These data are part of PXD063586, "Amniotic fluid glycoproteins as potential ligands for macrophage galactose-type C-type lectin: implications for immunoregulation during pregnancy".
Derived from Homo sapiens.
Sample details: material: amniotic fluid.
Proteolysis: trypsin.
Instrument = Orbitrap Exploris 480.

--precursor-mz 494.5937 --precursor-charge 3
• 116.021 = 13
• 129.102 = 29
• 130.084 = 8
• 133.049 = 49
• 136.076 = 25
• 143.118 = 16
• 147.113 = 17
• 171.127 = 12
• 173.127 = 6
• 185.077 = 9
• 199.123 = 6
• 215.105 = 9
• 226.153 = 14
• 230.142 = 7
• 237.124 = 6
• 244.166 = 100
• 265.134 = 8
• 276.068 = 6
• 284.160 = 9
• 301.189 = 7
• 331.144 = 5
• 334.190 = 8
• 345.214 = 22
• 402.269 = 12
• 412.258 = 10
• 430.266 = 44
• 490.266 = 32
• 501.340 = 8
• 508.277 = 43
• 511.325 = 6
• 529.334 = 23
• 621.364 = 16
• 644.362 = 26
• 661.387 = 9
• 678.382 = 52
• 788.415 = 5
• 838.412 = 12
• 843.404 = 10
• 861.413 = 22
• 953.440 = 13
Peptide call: KTSIVDC(+57.02)GIYTPK
Posterior probability: 99%
Lower-ranked matches: -
Share of listed intensity explained: 76% | Bonds covered: 9 of 12 | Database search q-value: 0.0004 | Protein: Pappalysin-2 (PAPPA2, Q9BXP8) | Precursor neutral mass: 1480.759 Da
Peaks accounted for:
m/z 147.11: y(1)
m/z 244.17: y(2)
m/z 345.21: y(3)
m/z 508.28: y(4)
m/z 621.36: y(5)
m/z 678.38: y(6)
m/z 838.41: y(7)
m/z 953.44: y(8)
m/z 430.27: b(4)
m/z 529.33: b(5)
m/z 644.36: b(6)
m/z 861.41: b(8)
m/z 129.10: y(1)-H2O
m/z 130.08: y(1)-NH3
m/z 226.15: y(2)-H2O
m/z 490.27: y(4)-H2O
m/z 412.26: b(4)-H2O
m/z 511.33: b(5)-H2O
m/z 843.40: b(8)-H2O
m/z 402.27: a(4)
m/z 501.34: a(5)
m/z 276.07: int. DC(+57.02)
m/z 331.14: int. C(+57.02)GI
m/z 136.08: imm(Y)